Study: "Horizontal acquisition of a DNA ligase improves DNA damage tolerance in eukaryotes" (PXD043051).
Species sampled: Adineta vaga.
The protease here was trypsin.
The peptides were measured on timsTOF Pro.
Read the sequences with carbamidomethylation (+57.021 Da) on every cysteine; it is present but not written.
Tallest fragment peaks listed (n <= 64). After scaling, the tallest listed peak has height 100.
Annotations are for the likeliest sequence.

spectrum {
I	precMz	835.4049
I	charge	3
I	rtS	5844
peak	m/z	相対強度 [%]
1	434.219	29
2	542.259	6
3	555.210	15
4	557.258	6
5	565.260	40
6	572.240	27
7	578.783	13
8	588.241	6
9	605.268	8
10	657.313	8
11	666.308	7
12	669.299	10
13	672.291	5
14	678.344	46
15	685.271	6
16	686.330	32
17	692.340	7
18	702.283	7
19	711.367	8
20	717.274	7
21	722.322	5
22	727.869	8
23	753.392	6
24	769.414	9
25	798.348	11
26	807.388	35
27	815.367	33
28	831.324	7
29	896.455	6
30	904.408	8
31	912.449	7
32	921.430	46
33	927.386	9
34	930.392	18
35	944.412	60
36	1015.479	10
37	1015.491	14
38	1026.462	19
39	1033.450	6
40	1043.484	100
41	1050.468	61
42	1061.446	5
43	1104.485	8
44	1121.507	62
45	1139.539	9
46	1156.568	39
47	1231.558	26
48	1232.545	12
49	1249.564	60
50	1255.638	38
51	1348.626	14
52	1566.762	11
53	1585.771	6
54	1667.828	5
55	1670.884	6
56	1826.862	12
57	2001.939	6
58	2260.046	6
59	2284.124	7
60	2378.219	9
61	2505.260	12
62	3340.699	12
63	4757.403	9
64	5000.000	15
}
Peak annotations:
1043.48,b9
1121.51,y9
1050.47,y8
944.41,b8
1249.56,y10
678.34,y5
921.43,y7
565.26,y4
1156.57,b10
1255.64,b11
807.39,y6
815.37,b7
686.33,b6
434.22,y3
1231.56,y10-18
1026.46,b9-17
1348.63,y11
1015.49,a9
1232.55,y10-17
1826.86,b16
798.35,b7-17
1566.76,b14-17
669.30,b6-17
927.39,b8-17
1139.54,b10-17
1104.49,y9-17
904.41,y7-17
666.31,y11-17(2+)
2260.05,y19-17
1033.45,y8-17
First choice: INCGQIEEVIVQAENELMCVR [0.99]
Formula: C103H174N30O36S3
Monoisotopic mass: 2503.1869 Da
Error: +2.4 ppm
Neutral mass: 2503.193 Da
Residues whose order the peaks leave open: I1-I6, C19-R21